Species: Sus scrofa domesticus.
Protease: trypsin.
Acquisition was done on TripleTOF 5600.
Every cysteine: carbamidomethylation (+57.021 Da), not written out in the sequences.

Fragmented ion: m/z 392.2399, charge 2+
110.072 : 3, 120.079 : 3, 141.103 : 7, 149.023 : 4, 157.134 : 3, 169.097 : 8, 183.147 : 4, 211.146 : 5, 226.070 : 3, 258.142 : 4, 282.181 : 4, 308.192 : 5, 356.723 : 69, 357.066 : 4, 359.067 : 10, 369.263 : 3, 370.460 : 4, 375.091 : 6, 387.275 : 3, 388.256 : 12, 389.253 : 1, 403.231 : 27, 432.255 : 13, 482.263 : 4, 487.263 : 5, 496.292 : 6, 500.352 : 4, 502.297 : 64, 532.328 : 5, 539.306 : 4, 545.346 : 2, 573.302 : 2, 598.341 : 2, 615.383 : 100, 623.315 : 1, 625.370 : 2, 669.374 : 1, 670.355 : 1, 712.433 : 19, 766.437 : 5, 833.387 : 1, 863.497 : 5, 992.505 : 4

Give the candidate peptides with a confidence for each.
APLVLRD
Certainty: strong

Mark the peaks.
  403.231 y3
  502.297 y4
  615.383 y5
  308.192 y5(2+)
  712.433 y6
  356.723 y6(2+)
  169.097 b2
  282.181 b3
  141.103 a2
  211.146 PL internal
  369.263 VLR internal

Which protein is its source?
Parkinson disease protein 7 homolog (PARK7, Q0R678), residues 183 to 189.

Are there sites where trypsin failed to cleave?
1 in total, after R6.